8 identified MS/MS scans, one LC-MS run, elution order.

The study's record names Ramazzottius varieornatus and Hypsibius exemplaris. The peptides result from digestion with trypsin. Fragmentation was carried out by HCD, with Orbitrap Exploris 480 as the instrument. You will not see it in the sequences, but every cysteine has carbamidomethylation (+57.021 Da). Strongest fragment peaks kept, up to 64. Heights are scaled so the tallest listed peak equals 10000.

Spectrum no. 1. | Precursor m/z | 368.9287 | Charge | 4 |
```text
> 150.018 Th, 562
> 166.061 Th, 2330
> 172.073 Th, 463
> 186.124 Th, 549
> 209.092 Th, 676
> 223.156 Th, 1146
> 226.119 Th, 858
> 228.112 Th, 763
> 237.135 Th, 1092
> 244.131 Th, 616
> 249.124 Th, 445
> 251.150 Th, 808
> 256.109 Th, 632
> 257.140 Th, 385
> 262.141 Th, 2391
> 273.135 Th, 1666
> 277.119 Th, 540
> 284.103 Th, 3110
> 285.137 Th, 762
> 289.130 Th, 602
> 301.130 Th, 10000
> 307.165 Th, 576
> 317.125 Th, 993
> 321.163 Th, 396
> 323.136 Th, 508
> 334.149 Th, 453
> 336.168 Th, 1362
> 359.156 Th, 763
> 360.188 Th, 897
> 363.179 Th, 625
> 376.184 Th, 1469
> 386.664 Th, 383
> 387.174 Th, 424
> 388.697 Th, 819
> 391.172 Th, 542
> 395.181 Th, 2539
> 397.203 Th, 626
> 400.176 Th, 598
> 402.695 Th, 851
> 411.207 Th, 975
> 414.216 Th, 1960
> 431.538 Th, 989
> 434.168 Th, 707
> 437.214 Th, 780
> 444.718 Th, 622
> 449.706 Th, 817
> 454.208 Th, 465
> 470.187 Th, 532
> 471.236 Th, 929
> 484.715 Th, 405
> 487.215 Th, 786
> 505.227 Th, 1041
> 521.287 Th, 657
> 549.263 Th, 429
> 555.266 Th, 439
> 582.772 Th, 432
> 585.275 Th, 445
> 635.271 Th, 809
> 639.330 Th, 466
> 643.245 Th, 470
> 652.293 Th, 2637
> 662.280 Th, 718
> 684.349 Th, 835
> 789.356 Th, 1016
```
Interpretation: YHIGNVHFENDK (0.99)
Molecular formula: C66H93N19O20 | Cleavages seen: 10 of 11 | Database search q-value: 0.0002 | Source protein: Peptidase M13 C-terminal domain-containing protein (RvY_02635-1, A0A1D1UNS9) | Species: Ramazzottius varieornatus | Residues the ladder does not order: D11-K12
Peaks accounted for: 172.073: internal-GN; 223.156: internal-HI-CO; 237.135: internal-VH; 244.131: y2-H2O; 249.124: internal-FE-CO; 251.150: internal-HI; 257.140: internal-HF-CO; 262.141: y2; 273.135: a2; 277.119: internal-FE; 285.137: internal-HF; 301.130: b2; 359.156: y3-NH3; 376.184: y3; 386.664: y6-NH3 2+; 395.181: y6 2+; 402.695: b7-NH3 2+; 411.207: b7 2+; 414.216: b3; 437.214: y11 3+; 444.718: y7 2+; 471.236: b4; 487.215: y4-H2O; 505.227: y4; 549.263: b9 2+; 585.275: b5; 635.271: y5-NH3; 652.293: y5; 684.349: b6; 789.356: y6

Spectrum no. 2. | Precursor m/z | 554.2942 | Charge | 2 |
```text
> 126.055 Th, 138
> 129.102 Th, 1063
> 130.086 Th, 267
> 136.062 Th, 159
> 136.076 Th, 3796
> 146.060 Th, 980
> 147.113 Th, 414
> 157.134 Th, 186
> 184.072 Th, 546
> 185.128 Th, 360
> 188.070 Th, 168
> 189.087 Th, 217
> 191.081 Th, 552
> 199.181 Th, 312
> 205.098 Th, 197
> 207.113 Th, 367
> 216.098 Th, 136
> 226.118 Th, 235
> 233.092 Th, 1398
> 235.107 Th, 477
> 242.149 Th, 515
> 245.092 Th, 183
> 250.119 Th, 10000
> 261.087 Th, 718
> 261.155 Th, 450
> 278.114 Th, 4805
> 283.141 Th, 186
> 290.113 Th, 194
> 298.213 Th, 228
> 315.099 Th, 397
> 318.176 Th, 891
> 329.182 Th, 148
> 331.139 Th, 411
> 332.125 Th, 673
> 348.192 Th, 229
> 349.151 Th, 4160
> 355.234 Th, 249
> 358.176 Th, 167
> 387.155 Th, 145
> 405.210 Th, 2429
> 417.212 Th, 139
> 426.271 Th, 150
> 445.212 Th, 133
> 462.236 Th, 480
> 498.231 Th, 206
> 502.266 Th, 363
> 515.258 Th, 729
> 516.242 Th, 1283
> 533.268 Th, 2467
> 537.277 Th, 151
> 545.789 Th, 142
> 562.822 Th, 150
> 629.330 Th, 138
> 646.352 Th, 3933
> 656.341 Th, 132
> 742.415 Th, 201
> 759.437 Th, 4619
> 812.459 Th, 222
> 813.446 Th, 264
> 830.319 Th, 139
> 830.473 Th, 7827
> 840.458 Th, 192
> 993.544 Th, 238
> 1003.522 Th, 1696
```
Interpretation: NYALIQSGNK (0.99)
Molecular formula: C48H78N14O16 | Cleavages seen: 9 of 9 | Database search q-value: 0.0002 | Source protein: Metalloendopeptidase (RvY_04440-1, A0A1D1UYF1) | Species: Ramazzottius varieornatus | Residues the ladder does not order: none
Peaks accounted for: 129.102: y1-H2O; 130.086: y1-NH3; 136.076: immonium Y; 147.113: y1; 157.134: internal-AL-CO; 185.128: internal-AL; 207.113: internal-YA-CO; 216.098: internal-QS; 235.107: internal-YA; 242.149: internal-IQ; 250.119: a2; 261.087: b2-NH3; 261.155: y2; 278.114: b2; 298.213: internal-ALI; 318.176: y3; 329.182: internal-IQS; 331.139: b3-H2O; 332.125: b3-NH3; 348.192: internal-YAL; 349.151: b3; 355.234: internal-LIQ; 405.210: y4; 426.271: internal-ALIQ; 445.212: b4-NH3; 462.236: b4; 515.258: y5-H2O; 516.242: y5-NH3; 533.268: y5; 629.330: y6-NH3; 646.352: y6; 742.415: y7-NH3; 759.437: y7; 812.459: y8-H2O; 813.446: y8-NH3; 830.473: y8; 993.544: y9

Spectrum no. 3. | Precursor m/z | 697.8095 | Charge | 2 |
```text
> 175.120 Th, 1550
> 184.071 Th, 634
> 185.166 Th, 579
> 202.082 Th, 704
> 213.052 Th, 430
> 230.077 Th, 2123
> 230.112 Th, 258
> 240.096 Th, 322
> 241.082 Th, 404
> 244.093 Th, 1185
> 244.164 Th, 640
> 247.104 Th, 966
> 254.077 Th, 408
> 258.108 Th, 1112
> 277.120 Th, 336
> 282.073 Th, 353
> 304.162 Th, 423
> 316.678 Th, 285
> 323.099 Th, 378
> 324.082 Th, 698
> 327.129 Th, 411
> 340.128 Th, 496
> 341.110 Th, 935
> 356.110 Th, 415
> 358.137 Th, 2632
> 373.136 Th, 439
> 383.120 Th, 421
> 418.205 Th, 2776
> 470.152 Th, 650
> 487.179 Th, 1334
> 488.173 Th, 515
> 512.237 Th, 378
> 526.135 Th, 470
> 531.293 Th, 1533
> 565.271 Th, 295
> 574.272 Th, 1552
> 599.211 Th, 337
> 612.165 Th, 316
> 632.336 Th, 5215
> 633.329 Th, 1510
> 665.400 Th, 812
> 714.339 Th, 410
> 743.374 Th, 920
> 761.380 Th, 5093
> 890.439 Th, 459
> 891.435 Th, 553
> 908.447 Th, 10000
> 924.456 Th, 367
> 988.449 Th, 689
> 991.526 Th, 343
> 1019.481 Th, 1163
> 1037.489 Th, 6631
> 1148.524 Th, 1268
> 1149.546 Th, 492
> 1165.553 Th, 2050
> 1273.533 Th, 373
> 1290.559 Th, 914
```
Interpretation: NDQEFETINER (0.90)
Molecular formula: C57H87N17O24 | Cleavages seen: 9 of 10 | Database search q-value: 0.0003 | Source protein: Lysine--tRNA ligase (RvY_07142-1, A0A1D1V1B6) | Species: Ramazzottius varieornatus | Residues the ladder does not order: N1-D2
Peaks accounted for: 175.120: y1; 202.082: a2; 213.052: b2-NH3; 230.077: b2; 230.112: internal-QE-CO; 240.096: internal-QE-H2O; 244.093: internal-DQ; 258.108: internal-QE; 277.120: internal-EF; 304.162: y2; 340.128: b3-H2O; 341.110: b3-NH3; 358.137: b3; 373.136: internal-DQE; 418.205: y3; 470.152: b4-NH3; 487.179: b4; 531.293: y4; 574.272: y9-H2O 2+; 632.336: y5; 743.374: y6-H2O; 761.380: y6; 890.439: y7-H2O; 908.447: y7; 1019.481: y8-H2O; 1037.489: y8; 1148.524: y9-NH3; 1165.553: y9

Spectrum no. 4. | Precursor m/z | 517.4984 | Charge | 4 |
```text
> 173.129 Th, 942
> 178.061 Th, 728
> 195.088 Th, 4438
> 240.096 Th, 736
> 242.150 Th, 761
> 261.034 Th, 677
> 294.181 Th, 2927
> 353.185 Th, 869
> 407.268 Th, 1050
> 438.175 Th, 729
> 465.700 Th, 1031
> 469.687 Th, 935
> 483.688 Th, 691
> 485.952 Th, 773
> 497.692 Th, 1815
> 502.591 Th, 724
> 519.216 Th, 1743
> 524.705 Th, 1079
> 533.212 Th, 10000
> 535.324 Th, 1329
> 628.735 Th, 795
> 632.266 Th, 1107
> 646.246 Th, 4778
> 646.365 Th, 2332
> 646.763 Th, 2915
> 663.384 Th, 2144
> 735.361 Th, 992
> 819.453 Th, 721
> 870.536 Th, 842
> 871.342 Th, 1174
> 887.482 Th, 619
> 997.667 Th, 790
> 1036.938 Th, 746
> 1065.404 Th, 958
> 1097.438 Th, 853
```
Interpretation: GHNESM(ox)QHGAPEIQQLFK (0.90)
Molecular formula: C88H135N27O29S | Cleavages seen: 8 of 17 | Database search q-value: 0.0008 | Source protein: 1,4-alpha-glucan branching enzyme (RvY_14214-1, A0A1D1VYZ5) | Species: Ramazzottius varieornatus | Residues the ladder does not order: G1-H2, N3-E4, S5-G9, P11-I13, F17-K18
Peaks accounted for: 195.088: b2; 242.150: internal-IQ; 294.181: y2; 407.268: y3; 438.175: b4; 497.692: b9 2+; 524.705: b10-NH3 2+; 533.212: b10 2+; 535.324: y4; 646.365: y5-NH3; 663.384: y5; 1065.404: b10

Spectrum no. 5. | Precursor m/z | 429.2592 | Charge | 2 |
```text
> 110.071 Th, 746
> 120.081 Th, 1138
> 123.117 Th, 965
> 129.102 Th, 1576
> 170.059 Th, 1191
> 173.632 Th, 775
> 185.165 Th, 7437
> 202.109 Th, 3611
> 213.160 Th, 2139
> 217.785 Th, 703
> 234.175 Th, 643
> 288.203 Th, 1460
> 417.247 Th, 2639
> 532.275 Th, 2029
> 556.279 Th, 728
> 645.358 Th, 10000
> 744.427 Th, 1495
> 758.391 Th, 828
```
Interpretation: LVLDELR (0.99)
Molecular formula: C38H68N10O12 | Cleavages seen: 5 of 6 | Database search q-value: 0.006 | Residues the ladder does not order: L6-R7
Peaks accounted for: 185.165: a2; 213.160: b2; 288.203: y2; 417.247: y3; 532.275: y4; 645.358: y5; 744.427: y6

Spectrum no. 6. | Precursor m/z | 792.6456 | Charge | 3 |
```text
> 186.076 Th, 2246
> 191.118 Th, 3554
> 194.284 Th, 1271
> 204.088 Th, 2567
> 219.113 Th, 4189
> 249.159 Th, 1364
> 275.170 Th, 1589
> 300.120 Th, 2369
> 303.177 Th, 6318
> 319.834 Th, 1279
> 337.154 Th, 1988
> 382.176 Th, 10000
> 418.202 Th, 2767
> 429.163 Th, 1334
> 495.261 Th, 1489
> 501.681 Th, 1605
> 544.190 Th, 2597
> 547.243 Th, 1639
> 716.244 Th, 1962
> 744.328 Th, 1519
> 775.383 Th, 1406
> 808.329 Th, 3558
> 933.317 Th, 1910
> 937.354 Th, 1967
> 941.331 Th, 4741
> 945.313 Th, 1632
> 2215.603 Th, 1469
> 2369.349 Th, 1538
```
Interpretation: FAYLPSDEDGDNDENM(ox)EDQR (0.90)
Molecular formula: C96H138N26O43S | Cleavages seen: 8 of 19 | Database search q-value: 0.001 | Source protein: Hyaluronan/mRNA-binding protein domain-containing protein (RvY_11063-1, A0A1D1VHB1) | Species: Ramazzottius varieornatus | Residues the ladder does not order: F1-A2, P5-D13, N15-M16, Q19-R20
Peaks accounted for: 191.118: a2; 219.113: b2; 300.120: internal-PSD; 303.177: y2; 382.176: b3; 418.202: y3; 429.163: internal-PSDE; 495.261: b4; 544.190: internal-PSDED; 547.243: y4; 744.328: y6-CH4SO; 808.329: y6; 937.354: y7; 941.331: y16 2+

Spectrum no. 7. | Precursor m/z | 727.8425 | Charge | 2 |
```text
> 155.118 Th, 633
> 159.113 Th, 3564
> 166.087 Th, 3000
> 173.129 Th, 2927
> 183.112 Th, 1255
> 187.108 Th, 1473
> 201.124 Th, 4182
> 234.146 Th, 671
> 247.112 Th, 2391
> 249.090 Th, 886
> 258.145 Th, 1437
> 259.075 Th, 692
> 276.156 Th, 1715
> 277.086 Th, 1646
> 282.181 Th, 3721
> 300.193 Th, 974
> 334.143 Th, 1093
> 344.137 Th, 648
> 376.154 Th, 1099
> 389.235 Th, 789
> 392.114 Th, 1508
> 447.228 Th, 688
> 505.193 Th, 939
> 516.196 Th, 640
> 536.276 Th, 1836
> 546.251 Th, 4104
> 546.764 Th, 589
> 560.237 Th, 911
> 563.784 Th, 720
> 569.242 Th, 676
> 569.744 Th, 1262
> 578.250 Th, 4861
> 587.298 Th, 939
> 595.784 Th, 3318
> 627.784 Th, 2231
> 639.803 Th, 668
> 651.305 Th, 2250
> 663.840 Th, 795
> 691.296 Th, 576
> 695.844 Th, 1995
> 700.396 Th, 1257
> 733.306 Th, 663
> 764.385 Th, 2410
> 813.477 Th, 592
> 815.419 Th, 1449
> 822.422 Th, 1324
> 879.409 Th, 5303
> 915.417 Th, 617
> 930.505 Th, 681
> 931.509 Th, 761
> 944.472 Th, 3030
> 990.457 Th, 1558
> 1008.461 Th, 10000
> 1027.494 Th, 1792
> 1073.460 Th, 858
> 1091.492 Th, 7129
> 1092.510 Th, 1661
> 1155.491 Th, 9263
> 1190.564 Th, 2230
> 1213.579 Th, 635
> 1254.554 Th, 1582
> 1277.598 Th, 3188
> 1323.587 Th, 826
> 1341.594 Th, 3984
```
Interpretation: ISVM(ox)EDLDM(ox)LEK (0.99)
Molecular formula: C60H103N13O24S2 | Cleavages seen: 10 of 11 | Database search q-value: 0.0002 | Source protein: 4-hydroxyphenylpyruvate dioxygenase (RvY_09880-1, A0A1D1VAW0) | Species: Ramazzottius varieornatus | Residues the ladder does not order: E11-K12
Peaks accounted for: 159.113: internal-SV-CO; 173.129: a2; 183.112: b2-H2O; 187.108: internal-SV; 201.124: b2; 247.112: internal-VM(ox); 249.090: internal-M(ox)E-CO; 258.145: y2-H2O; 259.075: internal-M(ox)E-H2O; 276.156: y2; 277.086: internal-M(ox)E; 282.181: b3-H2O; 300.193: b3; 334.143: internal-SVM(ox); 376.154: internal-VM(ox)E; 389.235: y3; 392.114: internal-M(ox)ED; 447.228: b4; 536.276: y4; 546.251: y9-CH4SO 2+; 569.242: y9-H2O 2+; 569.744: y9-NH3 2+; 578.250: y9 2+; 595.784: y10-CH4SO 2+; 627.784: y10 2+; 651.305: y5; 691.296: b6; 695.844: precursor-CH4SO 2+; 764.385: y6; 815.419: y7-CH4SO; 879.409: y7; 990.457: y8-H2O; 1008.461: y8; 1091.492: y9-CH4SO; 1155.491: y9; 1190.564: y10-CH4SO; 1254.554: y10; 1277.598: y11-CH4SO; 1323.587: y11-H2O; 1341.594: y11

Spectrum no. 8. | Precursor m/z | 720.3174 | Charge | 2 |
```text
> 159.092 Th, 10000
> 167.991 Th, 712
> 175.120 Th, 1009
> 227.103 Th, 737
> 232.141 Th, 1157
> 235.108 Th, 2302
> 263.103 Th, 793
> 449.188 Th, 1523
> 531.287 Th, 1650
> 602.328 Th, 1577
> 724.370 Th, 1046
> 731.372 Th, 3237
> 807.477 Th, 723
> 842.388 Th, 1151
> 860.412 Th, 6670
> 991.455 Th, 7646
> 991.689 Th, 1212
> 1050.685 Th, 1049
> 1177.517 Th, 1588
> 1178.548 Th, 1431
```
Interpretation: DFWMEEAEAVGR (0.99)
Molecular formula: C63H90N16O21S | Cleavages seen: 8 of 11 | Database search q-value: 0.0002 | Source protein: Phosphoenolpyruvate carboxykinase [GTP] (RvY_07719-1, A0A1D1VCM3) | Species: Ramazzottius varieornatus | Residues the ladder does not order: D1-F2, E8-V10
Peaks accounted for: 159.092: immonium W; 175.120: y1; 232.141: y2; 235.108: a2; 263.103: b2; 449.188: b3; 531.287: y5; 602.328: y6; 731.372: y7; 860.412: y8; 991.455: y9